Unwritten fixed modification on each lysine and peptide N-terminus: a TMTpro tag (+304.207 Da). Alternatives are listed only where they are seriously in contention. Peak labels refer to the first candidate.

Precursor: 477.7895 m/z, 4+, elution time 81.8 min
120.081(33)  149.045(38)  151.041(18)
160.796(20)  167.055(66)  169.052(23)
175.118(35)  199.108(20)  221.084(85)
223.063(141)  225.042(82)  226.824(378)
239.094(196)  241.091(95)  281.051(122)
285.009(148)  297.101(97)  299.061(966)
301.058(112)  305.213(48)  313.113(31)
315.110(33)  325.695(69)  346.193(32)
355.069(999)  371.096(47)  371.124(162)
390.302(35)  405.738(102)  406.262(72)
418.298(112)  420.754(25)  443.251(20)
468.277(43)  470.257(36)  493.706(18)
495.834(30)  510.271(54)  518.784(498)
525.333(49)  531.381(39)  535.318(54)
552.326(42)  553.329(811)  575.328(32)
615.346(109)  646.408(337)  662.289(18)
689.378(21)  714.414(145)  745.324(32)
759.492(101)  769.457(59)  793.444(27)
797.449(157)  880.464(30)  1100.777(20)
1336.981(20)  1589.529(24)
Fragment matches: 175.12 y1 +R | 405.74 y6²⁺ | 470.26 y7²⁺ +E | 518.78 y8²⁺ +P | 346.19 y8³⁺ | 575.33 y9²⁺ +I | 689.38 y11²⁺ +DI | 418.30 b1 +I | 531.38 b2 +L | 646.41 b3 +D | 759.49 b4 +I | 793.44 y6-NH3 | 510.27 y8-NH3²⁺ | 390.30 a1 | 305.21 cleaved tag
Peptide call: ILDIIPETLHQRR, probability 0.98
Molecular formula: C79[13C]7H147N23[15N]2O23 | Theoretical neutral mass: 1907.1277 Da | Precursor mass error: +0.6 ppm | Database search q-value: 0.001 | Stretches of unproven order: T8-R12

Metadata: The sample was digested using trypsin. For these measurements the instrument was Orbitrap Fusion Lumos.